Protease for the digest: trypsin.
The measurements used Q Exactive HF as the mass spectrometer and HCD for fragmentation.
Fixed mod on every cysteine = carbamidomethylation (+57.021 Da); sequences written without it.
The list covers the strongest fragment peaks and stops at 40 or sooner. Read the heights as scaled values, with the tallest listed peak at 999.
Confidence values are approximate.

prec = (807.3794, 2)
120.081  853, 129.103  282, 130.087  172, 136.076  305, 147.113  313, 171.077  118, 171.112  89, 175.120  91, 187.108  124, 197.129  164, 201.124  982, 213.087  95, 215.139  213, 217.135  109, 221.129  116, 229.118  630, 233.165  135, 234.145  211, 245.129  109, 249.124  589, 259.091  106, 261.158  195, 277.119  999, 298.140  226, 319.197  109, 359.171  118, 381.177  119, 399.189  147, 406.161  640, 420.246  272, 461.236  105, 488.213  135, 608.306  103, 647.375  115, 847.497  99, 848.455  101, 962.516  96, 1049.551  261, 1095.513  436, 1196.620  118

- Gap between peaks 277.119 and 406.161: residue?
  The residue mass of glutamate (E) is 129.043, which matches the gap of 129.042.

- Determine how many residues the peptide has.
  Residues: 13.

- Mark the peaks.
  - immonium F, 120.081
- y(1)-H2O, 129.103
- y(1)-NH3, 130.087
- y(1), 147.113
- internal PF-CO, 217.135
- internal PF, 245.129
- a(2), 249.124
- internal EE, 259.091
- y(2), 261.158
- b(2), 277.119
- internal PFN, 359.171
- b(3), 406.161
- y(4), 461.236
- internal PFNE, 488.213
- y(5), 608.306
- y(9), 1095.513

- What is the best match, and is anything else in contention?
  FEEIPFNEFAENK
Conf.: high, 99%
Competing matches: n/a
Likely interfering peptide: DLSTFSDSLNITATK, charge 2, m/z 806.91; its peaks: b(2) 229.118, y(3) 319.197, y(4) 420.246, y(6) 647.375, y(9) 962.516, y(10) 1049.551, y(11) 1196.620